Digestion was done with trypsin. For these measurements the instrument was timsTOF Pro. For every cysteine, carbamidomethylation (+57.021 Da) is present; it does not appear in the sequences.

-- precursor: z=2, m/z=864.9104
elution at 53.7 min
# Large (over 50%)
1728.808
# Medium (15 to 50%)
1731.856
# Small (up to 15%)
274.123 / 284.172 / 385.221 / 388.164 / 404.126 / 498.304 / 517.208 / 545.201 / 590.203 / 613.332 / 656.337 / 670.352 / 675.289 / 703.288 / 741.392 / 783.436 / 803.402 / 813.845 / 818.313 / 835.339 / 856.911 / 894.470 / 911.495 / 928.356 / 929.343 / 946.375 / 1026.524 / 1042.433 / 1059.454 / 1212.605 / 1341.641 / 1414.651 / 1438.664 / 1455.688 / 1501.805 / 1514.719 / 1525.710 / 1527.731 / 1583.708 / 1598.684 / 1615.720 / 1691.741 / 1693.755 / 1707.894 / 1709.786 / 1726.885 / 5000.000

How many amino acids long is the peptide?
Number of residues: 14.

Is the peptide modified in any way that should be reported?
Nope.

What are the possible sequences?
ICNEWDQLGDLTHK
Match confidence: 0.99

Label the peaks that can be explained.
284.172 is y2, 385.221 is y3, 498.304 is y4, 613.332 is y5, 670.352 is y6, 783.436 is y7, 911.495 is y8, 1026.524 is y9, 1212.605 is y10, 1341.641 is y11, 1455.688 is y12, 1615.720 is y13, 274.123 is b2, 388.164 is b3, 517.208 is b4, 703.288 is b5, 818.313 is b6, 946.375 is b7, 1059.454 is b8, 894.470 is y8-NH3, 1438.664 is y12-NH3, 1598.684 is y13-NH3, 928.356 is b7-H2O, 929.343 is b7-NH3, 1042.433 is b8-NH3, 675.289 is a5, 1728.808 is precursor, 404.126 is internal CNE, 545.201 is internal NEWD, 590.203 is internal CNEW

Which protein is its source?
Uncharacterized protein (XAT740_LOCUS13639, A0A814HG20, Adineta ricciae), residues 506 to 519; it is shared, with other genes numbering 8.